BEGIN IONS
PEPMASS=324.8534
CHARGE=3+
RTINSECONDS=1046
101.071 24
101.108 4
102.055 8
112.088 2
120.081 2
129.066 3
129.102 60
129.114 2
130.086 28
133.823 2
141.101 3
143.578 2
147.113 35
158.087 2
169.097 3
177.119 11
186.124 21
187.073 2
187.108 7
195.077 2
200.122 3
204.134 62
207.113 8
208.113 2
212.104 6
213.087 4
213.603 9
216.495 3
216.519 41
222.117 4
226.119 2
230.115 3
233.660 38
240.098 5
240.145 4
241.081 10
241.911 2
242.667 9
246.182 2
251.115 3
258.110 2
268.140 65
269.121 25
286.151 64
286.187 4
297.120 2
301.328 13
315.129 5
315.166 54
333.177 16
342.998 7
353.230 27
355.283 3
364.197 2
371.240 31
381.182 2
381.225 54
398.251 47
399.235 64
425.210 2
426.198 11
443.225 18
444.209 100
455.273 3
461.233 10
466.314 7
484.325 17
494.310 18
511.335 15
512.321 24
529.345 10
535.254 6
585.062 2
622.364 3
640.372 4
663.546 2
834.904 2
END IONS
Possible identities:
- ERLIQEGK, high
Mass error: -1.7 ppm
Share of listed intensity explained: 73%
Bonds covered: 6 of 7
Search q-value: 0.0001
Protein: NADH dehydrogenase [ubiquinone] 1 beta subcomplex subunit 4 (Ndufb4, Q9CQC7)
Residues: 113-120
Protein's organism: Mus musculus
Order not fixed by the main ion series: E1-R2
Fragment assignments:
101.071 imm(Q)
101.108 imm(K)
102.055 a1
112.088 imm(R-NH3)
129.102 y1-H2O
129.114 imm(R)
130.086 y1-NH3
143.578 b2^2
147.113 y1
158.087 y3-H2O^2
186.124 y2-H2O
187.073 int EG
187.108 y2-NH3
200.122 b3^2
204.134 y2
222.117 y4-H2O^2
230.115 int QE-CO
240.098 int QE-H2O
258.110 int QE
268.140 b2-H2O
269.121 b2-NH3
286.151 b2
297.120 int QEG-H2O
315.129 int QEG
315.166 y3-H2O
333.177 y3
371.240 a3
381.225 b3-H2O
399.235 b3
443.225 y4-H2O
444.209 y4-NH3
461.233 y4
484.325 a4
494.310 b4-H2O
511.335 int RLIQ
512.321 b4
622.364 b5-H2O
640.372 b5

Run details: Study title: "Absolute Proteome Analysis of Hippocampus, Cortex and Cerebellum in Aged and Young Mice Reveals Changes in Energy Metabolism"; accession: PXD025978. Sampled organism(s): Mus musculus. Brain regions lysed in SDS; MED FASP digestion with LysC then trypsin without cysteine alkylation; LC-MS/MS on Q Exactive HF; MaxQuant analysis with total protein approach quantification. Sample details: strain: C57BL/10J; extract: SDS lysate, MED FASP LysC and trypsin digest. For digestion, trypsin was used. Peptides were fragmented with HCD and the spectra were recorded on Q Exactive HF.